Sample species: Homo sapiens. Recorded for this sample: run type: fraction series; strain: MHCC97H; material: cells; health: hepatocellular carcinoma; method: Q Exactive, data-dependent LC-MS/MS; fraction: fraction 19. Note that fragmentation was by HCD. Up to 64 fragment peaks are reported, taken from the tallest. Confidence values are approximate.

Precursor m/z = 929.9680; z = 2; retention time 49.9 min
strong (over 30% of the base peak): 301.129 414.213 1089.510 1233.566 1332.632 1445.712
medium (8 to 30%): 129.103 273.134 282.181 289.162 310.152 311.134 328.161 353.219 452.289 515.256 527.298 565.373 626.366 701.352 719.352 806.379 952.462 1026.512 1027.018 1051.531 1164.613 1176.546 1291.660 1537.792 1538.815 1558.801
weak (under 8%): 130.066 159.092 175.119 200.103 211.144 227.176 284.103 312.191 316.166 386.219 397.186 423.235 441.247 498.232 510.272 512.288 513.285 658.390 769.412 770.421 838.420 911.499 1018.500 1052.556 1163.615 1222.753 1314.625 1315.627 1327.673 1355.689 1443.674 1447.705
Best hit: NWLLVGSPWSGFPENR
Estimated confidence: 99%
Precursor error: +2.8 ppm
Share of listed intensity explained: 65%
Bonds covered: 11 of 15
Protein's organism: Homo sapiens
Order not shown by the fragments: N1-W2, P8-W9, G11-F12, P13-E14
Identified fragments: 159.092 (W immonium) | 175.119 (y1) | 227.176 (internal-LL) | 273.134 (a2) | 284.103 (b2-17) | 289.162 (y2) | 301.129 (b2) | 386.219 (a3) | 397.186 (b3-17) | 414.213 (b3) | 498.232 (y4-17) | 510.272 (b4-17) | 515.256 (y4) | 527.298 (b4) | 626.366 (b5) | 719.352 (y6) | 770.421 (b7) | 806.379 (y7) | 1089.510 (y9) | 1176.546 (y10) | 1233.566 (y11) | 1314.625 (y12-18) | 1315.627 (y12-18 iso1) | 1332.632 (y12) | 1445.712 (y13) | 1558.801 (y14)